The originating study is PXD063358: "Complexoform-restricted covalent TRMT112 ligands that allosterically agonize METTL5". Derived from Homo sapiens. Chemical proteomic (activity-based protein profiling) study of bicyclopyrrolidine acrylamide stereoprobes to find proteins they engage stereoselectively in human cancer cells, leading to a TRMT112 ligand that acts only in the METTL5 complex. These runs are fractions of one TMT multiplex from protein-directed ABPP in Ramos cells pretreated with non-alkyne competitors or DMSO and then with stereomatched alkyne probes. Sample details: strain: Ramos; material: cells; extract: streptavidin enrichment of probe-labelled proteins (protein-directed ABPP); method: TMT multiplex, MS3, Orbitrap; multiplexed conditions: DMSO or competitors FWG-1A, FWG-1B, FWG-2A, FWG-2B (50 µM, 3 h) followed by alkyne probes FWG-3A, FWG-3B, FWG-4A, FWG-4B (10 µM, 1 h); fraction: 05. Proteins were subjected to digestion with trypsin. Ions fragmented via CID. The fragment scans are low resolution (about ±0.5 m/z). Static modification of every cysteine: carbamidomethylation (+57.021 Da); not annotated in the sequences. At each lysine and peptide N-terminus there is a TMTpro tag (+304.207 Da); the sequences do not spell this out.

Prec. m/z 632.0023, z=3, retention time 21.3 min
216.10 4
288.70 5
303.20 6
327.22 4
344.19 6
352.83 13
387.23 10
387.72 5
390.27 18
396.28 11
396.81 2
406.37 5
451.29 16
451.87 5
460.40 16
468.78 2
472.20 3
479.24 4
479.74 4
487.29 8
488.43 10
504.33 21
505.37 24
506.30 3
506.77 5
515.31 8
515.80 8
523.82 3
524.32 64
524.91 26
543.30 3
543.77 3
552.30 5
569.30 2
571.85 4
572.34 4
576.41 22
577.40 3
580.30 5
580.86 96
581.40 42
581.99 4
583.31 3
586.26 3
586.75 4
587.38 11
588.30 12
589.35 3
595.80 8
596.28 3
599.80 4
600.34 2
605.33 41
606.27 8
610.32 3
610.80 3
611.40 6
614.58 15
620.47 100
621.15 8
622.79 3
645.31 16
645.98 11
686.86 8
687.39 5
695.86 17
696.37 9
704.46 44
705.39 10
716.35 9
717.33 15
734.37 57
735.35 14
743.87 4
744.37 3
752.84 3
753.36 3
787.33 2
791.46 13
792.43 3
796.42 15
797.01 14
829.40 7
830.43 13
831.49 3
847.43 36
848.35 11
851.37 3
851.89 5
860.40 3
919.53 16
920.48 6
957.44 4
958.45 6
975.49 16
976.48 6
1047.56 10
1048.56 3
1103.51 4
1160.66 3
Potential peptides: {"TVAQSQQLETNSQR": "confident"}
PTMs: only the fixed ones | Monoisotopic mass: 1892.9877 Da | Share of listed intensity explained: 61% | Organism: Homo sapiens | Measured neutral mass: 1892.985 Da
Ions assigned: y2 303.20 | y3 390.27 | b5++ 396.28 | b1 406.37 | b6++ 460.40 | y4-NH3 or b2-H2O 487.29 | y8++ 488.43 | y4 504.33 | b2 505.37 | b2 iso1 506.30 | b7-H2O++ 515.31 | b7++ 524.32 | y9++ 552.30 | b3 576.41 | b3 iso1 577.40 | b8++ 580.86 | y5-NH3 588.30 | y5-NH3 iso1 589.35 | y10++ 595.80 | y5 605.33 | y5 iso1 606.27 | b9++ 645.31 | b10++ 696.37 | b4 704.46 | b4 iso1 705.39 | y6-H2O 716.35 | y6-NH3 717.33 | y6 734.37 | y6 iso1 735.35 | b5 791.46 | b5 iso1 792.43 | b12++ 796.42 | y7-NH3 830.43 | y7-NH3 iso1 831.49 | y7 847.43 | y7 iso1 848.35 | b6 919.53 | b6 iso1 920.48 | y8 975.49 | y8 iso1 976.48 | b7 1047.56 | b7 iso1 1048.56 | y9 1103.51 | b8 1160.66